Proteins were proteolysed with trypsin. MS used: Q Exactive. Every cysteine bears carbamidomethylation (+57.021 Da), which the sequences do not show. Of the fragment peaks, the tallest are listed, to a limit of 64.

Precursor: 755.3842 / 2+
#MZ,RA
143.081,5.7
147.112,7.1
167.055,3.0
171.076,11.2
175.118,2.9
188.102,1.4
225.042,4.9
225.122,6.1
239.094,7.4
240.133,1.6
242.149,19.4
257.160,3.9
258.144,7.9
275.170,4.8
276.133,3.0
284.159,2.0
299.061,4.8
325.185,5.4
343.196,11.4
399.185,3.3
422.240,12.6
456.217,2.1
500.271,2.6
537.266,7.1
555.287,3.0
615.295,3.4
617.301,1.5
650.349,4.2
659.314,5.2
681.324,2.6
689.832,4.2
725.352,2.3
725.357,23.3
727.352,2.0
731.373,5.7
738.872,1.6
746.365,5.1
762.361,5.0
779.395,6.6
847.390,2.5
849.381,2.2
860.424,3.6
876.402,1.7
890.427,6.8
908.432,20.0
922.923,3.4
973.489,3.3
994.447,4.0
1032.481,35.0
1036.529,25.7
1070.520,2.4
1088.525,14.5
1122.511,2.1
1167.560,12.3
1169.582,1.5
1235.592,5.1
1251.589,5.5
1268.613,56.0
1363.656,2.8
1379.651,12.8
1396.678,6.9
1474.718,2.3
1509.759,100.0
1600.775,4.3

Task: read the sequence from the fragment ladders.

Precursor record: m/z 755.3842 | charge 2+ | neutral mass 1508.754 Da.

The y series is read from the C-terminus and starts from water plus a proton (19.018):
y1 147.112: +128.094 = K
y2 275.170: +128.058 = Q
y3 422.240: +147.070 = F
y4 537.266: +115.026 = D
y5 650.349: +113.083 = L/I
y6 779.395: +129.046 = E
y7 908.432: +129.037 = E
y8 1036.529: +128.097 = K
y9 1167.560: +131.031 = M
y10 1268.613: +101.053 = T
y11 1396.678: +128.065 = Q
The last y ion falls 113.08 short of MH+, which corresponds to L/I

Reading the b ions from the N-terminus, with a proton (1.007) as the start:
b2 242.149: +241.142 = a gap consistent with L/I + Q
b3 343.196: +101.047 = T
b(n) 731.373: +388.177 = residues not identified by this step
b(n) 860.424: +129.051 = E
b(n) 973.489: +113.065 = L/I
b(n) 1088.525: +115.036 = D
b(n) 1235.592: +147.067 = F
b(n) 1363.656: +128.064 = Q
The gap from the last b ion to the whole peptide (MH+, less water) is 128.09, which corresponds to K

The match is LQTMKEELDFQK (calculated mass 1508.754 Da). The masses do not tell L from I, so that choice is not read from the ladders.

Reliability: very high
Fragment ions: 147.112 y1 | 225.122 b2-NH3 | 242.149 b2 | 257.160 y2-H2O | 258.144 y2-NH3 | 275.170 y2 | 276.133 int(FQ) | 325.185 b3-H2O | 343.196 b3 | 422.240 y3 | 500.271 int(KEEL) | 537.266 y4 | 650.349 y5 | 689.832 y11-H2O²⁺ | 731.373 b6 | 762.361 y6-NH3 | 779.395 y6 | 860.424 b7 | 890.427 y7-H2O | 908.432 y7 | 973.489 b8 | 1036.529 y8 | 1070.520 b9-H2O | 1088.525 b9 | 1167.560 y9 | 1235.592 b10 | 1251.589 y10-NH3 | 1268.613 y10 | 1363.656 b11 | 1379.651 y11-NH3 | 1396.678 y11 | 1509.759 p